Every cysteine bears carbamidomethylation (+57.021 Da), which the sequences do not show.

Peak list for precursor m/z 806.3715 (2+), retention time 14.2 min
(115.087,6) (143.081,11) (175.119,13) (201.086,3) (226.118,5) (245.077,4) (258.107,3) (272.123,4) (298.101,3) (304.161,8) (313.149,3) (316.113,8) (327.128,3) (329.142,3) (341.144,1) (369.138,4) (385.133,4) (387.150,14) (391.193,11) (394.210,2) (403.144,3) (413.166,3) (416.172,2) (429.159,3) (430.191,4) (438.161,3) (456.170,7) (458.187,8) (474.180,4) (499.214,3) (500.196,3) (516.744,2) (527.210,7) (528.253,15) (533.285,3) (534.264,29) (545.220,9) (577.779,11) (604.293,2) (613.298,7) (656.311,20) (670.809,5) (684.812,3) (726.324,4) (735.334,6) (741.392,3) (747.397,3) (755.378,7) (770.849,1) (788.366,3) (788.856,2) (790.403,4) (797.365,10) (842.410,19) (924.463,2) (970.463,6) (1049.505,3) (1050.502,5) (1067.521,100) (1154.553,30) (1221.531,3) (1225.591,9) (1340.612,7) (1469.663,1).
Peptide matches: {"AAEDASPQSVQHSER": 0.99}
Elemental formula: C64H102N22O27; Error: -0.0 ppm; Bonds covered: 14 of 14; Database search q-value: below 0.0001; Neutral mass: 1610.728 Da; Residues whose order the peaks leave open: none
Peaks accounted for: 175.119 -> y1 +R, 304.161 -> y2 +E, 391.193 -> y3 +S, 528.253 -> y4 +H, 656.311 -> y5 +Q, 755.378 -> y6 +V, 842.410 -> y7 +S, 970.463 -> y8 +Q, 1067.521 -> y9 +P, 534.264 -> y9^2+, 1154.553 -> y10 +S, 577.779 -> y10^2+, 1225.591 -> y11 +A, 613.298 -> y11^2+, 1340.612 -> y12 +D, 670.809 -> y12^2+, 1469.663 -> y13 +E, 735.334 -> y13^2+, 770.849 -> y14^2+ +A, 143.081 -> b2 +AA, 272.123 -> b3 +E, 387.150 -> b4 +D, 458.187 -> b5 +A, 545.220 -> b6 +S, 1049.505 -> y9-18, 1050.502 -> y9-17, 604.293 -> y11-18^2+, 726.324 -> y13-18^2+, 369.138 -> b4-18, 527.210 -> b6-18, 115.087 -> a2, 430.191 -> a5, 797.365 -> precursor-18^2+, 201.086 -> internal AE, 226.118 -> internal PQ, 245.077 -> internal ED, 298.101 -> internal AED-18, 313.149 -> internal SPQ, 316.113 -> internal AED, 403.144 -> internal EDAS

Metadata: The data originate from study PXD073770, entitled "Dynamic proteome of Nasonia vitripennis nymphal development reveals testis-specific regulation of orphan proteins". Sample source (organism): Nasonia vitripennis. Digestion of the proteins employed trypsin. Spectrometer: Q Exactive HF.